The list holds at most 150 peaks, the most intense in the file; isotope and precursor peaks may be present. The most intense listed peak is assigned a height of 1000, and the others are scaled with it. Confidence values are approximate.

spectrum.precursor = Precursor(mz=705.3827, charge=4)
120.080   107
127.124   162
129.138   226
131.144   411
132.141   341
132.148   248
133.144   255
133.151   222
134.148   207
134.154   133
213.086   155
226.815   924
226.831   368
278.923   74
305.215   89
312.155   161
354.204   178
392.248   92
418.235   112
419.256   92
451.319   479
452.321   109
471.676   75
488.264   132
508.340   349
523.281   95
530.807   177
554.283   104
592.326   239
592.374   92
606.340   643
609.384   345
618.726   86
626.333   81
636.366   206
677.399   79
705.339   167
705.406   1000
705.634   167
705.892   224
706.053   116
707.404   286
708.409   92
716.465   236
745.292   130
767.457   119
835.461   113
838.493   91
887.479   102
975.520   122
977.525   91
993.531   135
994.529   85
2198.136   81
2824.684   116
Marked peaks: 451.319 -> y1, 508.340 -> y2, 609.384 -> y3, 767.457 -> y5, 838.493 -> y6, 523.281 -> b1, 636.366 -> b2, 707.404 -> b3, 835.461 -> b4, 993.531 -> b6, 975.520 -> b6-H2O, 312.155 -> int. PDV, 554.283 -> int. PDVIE, 305.215 -> tag ion, 127.124 -> reporter, 129.138 -> reporter, 131.144 -> reporter, 132.141 -> reporter, 132.148 -> reporter, 133.144 -> reporter, 133.151 -> reporter, 134.148 -> reporter, 134.154 -> reporter, 452.321 -> y1 isotope, 708.409 -> b3 isotope, 994.529 -> b6 isotope
First choice: (+304.21)-W(+31.99)LAQGTIYPDVIESAASATGK(+304.21)
Est. probability: 0.90
Competing matches: none
Modifications: a TMTpro tag on the N-terminus, dioxidation on W1 and a TMTpro tag on K21
Chemical formula: C114[13C]14H202N26[15N]4O40
Calculated monoisotopic mass: 2817.5046 Da
Precursor mass error: -1.0 ppm
Intensity explained: 46%
Bond coverage: 10 of 20
Measured neutral mass: 2817.502 Da
Order not fixed by the main ion series: G5-T6, I7-A15, S17-A18

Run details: Proteins were proteolysed with trypsin. These spectra were measured on Orbitrap Fusion Lumos.